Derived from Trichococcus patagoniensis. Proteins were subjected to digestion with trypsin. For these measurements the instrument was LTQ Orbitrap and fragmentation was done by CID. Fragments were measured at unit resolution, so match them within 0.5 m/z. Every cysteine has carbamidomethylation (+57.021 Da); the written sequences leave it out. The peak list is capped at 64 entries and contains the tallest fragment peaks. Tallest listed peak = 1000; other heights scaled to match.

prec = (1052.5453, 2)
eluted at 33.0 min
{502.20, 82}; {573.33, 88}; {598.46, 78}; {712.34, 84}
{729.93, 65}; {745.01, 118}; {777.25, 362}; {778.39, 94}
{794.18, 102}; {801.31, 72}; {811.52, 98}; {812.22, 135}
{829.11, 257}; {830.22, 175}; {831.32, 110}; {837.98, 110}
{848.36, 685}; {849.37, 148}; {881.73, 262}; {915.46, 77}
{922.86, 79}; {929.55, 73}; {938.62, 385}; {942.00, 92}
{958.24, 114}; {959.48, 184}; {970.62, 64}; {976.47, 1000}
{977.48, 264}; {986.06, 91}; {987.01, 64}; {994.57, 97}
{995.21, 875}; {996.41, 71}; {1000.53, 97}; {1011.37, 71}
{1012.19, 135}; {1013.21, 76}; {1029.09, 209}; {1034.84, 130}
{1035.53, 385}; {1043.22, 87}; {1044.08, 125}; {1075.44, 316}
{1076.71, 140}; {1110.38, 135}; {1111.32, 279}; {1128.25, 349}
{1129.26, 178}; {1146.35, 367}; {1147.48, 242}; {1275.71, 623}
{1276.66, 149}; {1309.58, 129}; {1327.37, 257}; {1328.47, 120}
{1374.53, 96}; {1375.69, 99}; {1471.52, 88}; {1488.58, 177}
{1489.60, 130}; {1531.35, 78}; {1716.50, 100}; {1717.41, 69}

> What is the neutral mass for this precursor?
First m/z − 1.00728, then × 2: 2103.076 Da.

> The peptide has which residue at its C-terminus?
Lysine, written K.

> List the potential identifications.
DLNSGENVEAVKAGFANLQK (99%)

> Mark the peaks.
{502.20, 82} y4; {573.33, 88} unassigned; {598.46, 78} unassigned; {712.34, 84} unassigned
{729.93, 65} b7; {745.01, 118} y14++; {777.25, 362} y7; {778.39, 94} y7 isotope
{794.18, 102} unassigned; {801.31, 72} a8; {811.52, 98} unassigned; {812.22, 135} b8-NH3
{829.11, 257} b8; {830.22, 175} unassigned; {831.32, 110} unassigned; {837.98, 110} y16++
{848.36, 685} y8; {849.37, 148} y8 isotope; {881.73, 262} unassigned; {915.46, 77} b18++
{922.86, 79} unassigned; {929.55, 73} unassigned; {938.62, 385} y18++; {942.00, 92} unassigned
{958.24, 114} b9; {959.48, 184} unassigned; {970.62, 64} unassigned; {976.47, 1000} y9
{977.48, 264} y9 isotope; {986.06, 91} unassigned; {987.01, 64} unassigned; {994.57, 97} unassigned
{995.21, 875} y19++; {996.41, 71} unassigned; {1000.53, 97} unassigned; {1011.37, 71} b10-H2O
{1012.19, 135} b10-NH3; {1013.21, 76} b10-NH3 isotope; {1029.09, 209} b10; {1034.84, 130} unassigned
{1035.53, 385} unassigned; {1043.22, 87} parent-H2O++; {1044.08, 125} unassigned; {1075.44, 316} y10
{1076.71, 140} unassigned; {1110.38, 135} b11-H2O; {1111.32, 279} b11-NH3; {1128.25, 349} b11
{1129.26, 178} b11 isotope; {1146.35, 367} y11; {1147.48, 242} y11 isotope; {1275.71, 623} y12
{1276.66, 149} y12 isotope; {1309.58, 129} unassigned; {1327.37, 257} b13; {1328.47, 120} b13 isotope
{1374.53, 96} y13; {1375.69, 99} y13 isotope; {1471.52, 88} y14-NH3; {1488.58, 177} y14
{1489.60, 130} y14 isotope; {1531.35, 78} b15; {1716.50, 100} b17; {1717.41, 69} b17 isotope

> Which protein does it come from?
Formate--tetrahydrofolate ligase (fhs, A0A2T5IKT3), residues 344 to 363.